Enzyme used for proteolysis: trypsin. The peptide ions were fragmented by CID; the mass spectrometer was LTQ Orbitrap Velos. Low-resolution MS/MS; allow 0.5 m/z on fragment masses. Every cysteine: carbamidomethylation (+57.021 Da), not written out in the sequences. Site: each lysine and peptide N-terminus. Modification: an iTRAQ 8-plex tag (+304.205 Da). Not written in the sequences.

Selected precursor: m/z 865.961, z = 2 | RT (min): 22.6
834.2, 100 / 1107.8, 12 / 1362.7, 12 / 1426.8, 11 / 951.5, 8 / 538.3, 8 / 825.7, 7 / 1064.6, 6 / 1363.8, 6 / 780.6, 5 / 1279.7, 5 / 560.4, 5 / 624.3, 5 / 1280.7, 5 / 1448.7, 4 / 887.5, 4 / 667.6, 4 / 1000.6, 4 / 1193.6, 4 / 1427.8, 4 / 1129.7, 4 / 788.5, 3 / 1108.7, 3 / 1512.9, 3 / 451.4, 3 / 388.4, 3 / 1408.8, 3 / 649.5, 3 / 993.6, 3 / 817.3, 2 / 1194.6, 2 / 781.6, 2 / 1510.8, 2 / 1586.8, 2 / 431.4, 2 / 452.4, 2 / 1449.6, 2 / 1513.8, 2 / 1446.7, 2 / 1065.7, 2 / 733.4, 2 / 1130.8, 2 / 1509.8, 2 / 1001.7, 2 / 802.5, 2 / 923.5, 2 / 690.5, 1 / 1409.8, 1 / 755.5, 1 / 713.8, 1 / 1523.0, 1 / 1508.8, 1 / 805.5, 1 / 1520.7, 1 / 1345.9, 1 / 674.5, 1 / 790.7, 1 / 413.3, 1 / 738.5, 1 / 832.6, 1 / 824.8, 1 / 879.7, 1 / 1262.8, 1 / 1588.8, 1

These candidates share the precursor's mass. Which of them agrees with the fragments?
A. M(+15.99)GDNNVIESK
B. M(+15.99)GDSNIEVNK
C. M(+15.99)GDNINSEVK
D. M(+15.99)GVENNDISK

Best fit: A

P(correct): 99%
Fragment assignments: 451.4 y1; 538.3 y2; 624.3 b3; 649.5 y3-18; 667.6 y3; 780.6 y4; 781.6 y4 isotope; 951.5 b6; 993.6 y6; 1064.6 b7; 1065.7 b7 isotope; 1107.8 y7; 1108.7 y7 isotope; 1193.6 b8; 1194.6 b8 isotope; 1279.7 y9; 1280.7 b9